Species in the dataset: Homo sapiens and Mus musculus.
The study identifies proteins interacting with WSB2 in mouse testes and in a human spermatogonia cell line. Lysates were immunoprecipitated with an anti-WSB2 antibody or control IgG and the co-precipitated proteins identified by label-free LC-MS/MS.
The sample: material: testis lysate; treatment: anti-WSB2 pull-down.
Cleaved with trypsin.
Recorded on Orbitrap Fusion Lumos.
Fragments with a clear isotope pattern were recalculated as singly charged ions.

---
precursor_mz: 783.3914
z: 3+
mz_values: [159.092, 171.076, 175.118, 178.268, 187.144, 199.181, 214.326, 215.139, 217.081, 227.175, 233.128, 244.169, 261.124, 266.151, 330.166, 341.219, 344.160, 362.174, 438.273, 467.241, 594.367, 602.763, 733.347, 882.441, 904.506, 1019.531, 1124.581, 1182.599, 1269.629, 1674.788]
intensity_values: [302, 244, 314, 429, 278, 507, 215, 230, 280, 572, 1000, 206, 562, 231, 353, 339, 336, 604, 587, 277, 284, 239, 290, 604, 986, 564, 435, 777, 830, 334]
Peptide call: AKPYTLEEFSYDYFRPPPK 0.99
Mods: none | Elemental formula: C113H158N24O31 | Theoretical neutral mass: 2347.1525 Da | Precursor mass error: -0.0 ppm | Share of listed intensity explained: 49% | Cleavages seen: 9 of 18 | Observed mass: 2347.152 Da | Order not fixed by the main ion series: A1-L6, E7-F9, Y13-F14, P18-K19
Peak assignments:
244.169  y2
341.219  y3
344.160  internal PYT-H2O
362.174  internal PYT
438.273  y4
467.241  internal YFR
594.367  y5
733.347  internal PYTLEE
904.506  y7
1019.531  y8
1182.599  y9
1269.629  y10
1674.788  y13